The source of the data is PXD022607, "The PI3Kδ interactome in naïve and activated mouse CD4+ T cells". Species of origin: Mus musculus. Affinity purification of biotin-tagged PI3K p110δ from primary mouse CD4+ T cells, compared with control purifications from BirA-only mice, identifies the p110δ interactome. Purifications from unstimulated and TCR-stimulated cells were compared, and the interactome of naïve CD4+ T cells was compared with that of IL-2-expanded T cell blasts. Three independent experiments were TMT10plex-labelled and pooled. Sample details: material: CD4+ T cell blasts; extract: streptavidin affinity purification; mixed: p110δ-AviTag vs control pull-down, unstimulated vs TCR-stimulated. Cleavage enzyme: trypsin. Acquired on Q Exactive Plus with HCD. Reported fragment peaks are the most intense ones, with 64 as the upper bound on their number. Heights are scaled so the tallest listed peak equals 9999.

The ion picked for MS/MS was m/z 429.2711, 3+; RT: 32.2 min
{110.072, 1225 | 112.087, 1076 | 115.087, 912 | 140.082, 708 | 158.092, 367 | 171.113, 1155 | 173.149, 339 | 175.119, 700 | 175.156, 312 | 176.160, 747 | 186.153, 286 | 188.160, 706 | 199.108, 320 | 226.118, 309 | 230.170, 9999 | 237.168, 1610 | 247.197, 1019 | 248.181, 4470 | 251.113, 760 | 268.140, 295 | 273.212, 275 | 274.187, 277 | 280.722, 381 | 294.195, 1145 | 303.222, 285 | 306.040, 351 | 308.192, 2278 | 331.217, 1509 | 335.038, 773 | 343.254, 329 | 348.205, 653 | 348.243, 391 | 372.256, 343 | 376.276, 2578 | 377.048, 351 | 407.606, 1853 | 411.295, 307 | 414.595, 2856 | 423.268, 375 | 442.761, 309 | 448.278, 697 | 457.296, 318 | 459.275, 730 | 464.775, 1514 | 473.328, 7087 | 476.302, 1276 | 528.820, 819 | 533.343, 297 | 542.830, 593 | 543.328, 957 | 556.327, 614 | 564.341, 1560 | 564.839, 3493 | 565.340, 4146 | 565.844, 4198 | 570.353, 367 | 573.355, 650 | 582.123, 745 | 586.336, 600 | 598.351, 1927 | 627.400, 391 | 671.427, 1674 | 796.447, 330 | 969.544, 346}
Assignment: (+229.16)-TQRPTPK(+229.16)
Reliability: 95%
Molecular formula: C51[13C]8H102N14[15N]2O15 | Calculated monoisotopic mass: 1284.7920 Da | Precursor error: -0.4 ppm | From protein: UPF0488 protein C8orf33 homolog (Q3U6N9) | Species: Mus musculus | Precursor neutral mass: 1284.791 Da | Stretches of unproven order: P4-T5
Identified fragments:
{110.072, 1225 "n/a" | 112.087, 1076 "imm. R-NH3" | 115.087, 912 "n/a" | 140.082, 708 "n/a" | 158.092, 367 "n/a" | 171.113, 1155 "n/a" | 173.149, 339 "n/a" | 175.119, 700 "n/a" | 175.156, 312 "n/a" | 176.160, 747 "n/a" | 186.153, 286 "n/a" | 188.160, 706 "n/a" | 199.108, 320 "n/a" | 226.118, 309 "n/a" | 230.170, 9999 "intact tag" | 237.168, 1610 "y2++" | 247.197, 1019 "n/a" | 248.181, 4470 "n/a" | 251.113, 760 "n/a" | 268.140, 295 "n/a" | 273.212, 275 "n/a" | 274.187, 277 "n/a" | 280.722, 381 "n/a" | 294.195, 1145 "n/a" | 303.222, 285 "a1" | 306.040, 351 "n/a" | 308.192, 2278 "b3++" | 331.217, 1509 "b1" | 335.038, 773 "n/a" | 343.254, 329 "n/a" | 348.205, 653 "b4-NH3++" | 348.243, 391 "n/a" | 372.256, 343 "n/a" | 376.276, 2578 "y1" | 377.048, 351 "n/a" | 407.606, 1853 "n/a" | 411.295, 307 "n/a" | 414.595, 2856 "n/a" | 423.268, 375 "parent-H2O+++" | 442.761, 309 "n/a" | 448.278, 697 "n/a" | 457.296, 318 "n/a" | 459.275, 730 "b2" | 464.775, 1514 "n/a" | 473.328, 7087 "y2" | 476.302, 1276 "n/a" | 528.820, 819 "n/a" | 533.343, 297 "n/a" | 542.830, 593 "n/a" | 543.328, 957 "n/a" | 556.327, 614 "n/a" | 564.341, 1560 "n/a" | 564.839, 3493 "n/a" | 565.340, 4146 "n/a" | 565.844, 4198 "n/a" | 570.353, 367 "n/a" | 573.355, 650 "n/a" | 582.123, 745 "n/a" | 586.336, 600 "n/a" | 598.351, 1927 "b3-NH3" | 627.400, 391 "n/a" | 671.427, 1674 "y4" | 796.447, 330 "b5-NH3" | 969.544, 346 "n/a"}